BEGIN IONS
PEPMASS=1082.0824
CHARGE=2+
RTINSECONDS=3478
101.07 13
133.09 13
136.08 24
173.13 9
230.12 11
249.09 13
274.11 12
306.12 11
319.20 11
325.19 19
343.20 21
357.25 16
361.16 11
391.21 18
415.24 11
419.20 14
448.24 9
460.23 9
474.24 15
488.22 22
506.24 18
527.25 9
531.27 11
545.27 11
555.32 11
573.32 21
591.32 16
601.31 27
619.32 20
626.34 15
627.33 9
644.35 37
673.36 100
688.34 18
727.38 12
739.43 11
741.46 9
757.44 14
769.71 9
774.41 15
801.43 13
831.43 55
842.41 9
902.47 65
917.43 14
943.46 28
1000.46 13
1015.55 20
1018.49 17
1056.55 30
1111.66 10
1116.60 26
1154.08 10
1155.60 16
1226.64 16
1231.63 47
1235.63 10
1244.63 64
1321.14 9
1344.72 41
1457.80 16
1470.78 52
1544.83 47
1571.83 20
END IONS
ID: TVTM[+15.9949]GISLLDTIAGTPQETAK - 0.99
Precursor error: +16.7 ppm
Bonds covered: 13 of 20
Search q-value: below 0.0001
Order not shown by the fragments: T1-G5, P16-Q17, T19-K21
Marked peaks:
- 101.07: immonium Q
- 173.13: a2
- 230.12: AGT internal
- 249.09: TM[+15.9949] internal
- 306.12: TM[+15.9949]G internal
- 319.20: y3
- 343.20: TIAG internal
- 419.20: TM[+15.9949]GI internal
- 448.24: y4
- 488.22: b5-H2O
- 506.24: b5
- 555.32: b6-CH4SO
- 591.32: a6
- 601.31: b6-H2O
- 619.32: b6
- 673.36: y6
- 688.34: b7-H2O
- 774.41: y7
- 801.43: b8-H2O
- 831.43: y8
- 902.47: y9
- 1015.55: y10
- 1116.60: y11
- 1231.63: y12
- 1344.72: y13
- 1457.80: y14
- 1544.83: y15

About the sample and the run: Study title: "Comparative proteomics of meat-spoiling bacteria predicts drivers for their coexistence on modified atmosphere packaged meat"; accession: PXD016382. Conditions of this sample: material: bacterial cells; medium: meat simulation medium; time: exponential growth phase. The proteins had been digested by trypsin. These are HCD spectra acquired on Q Exactive HF-X.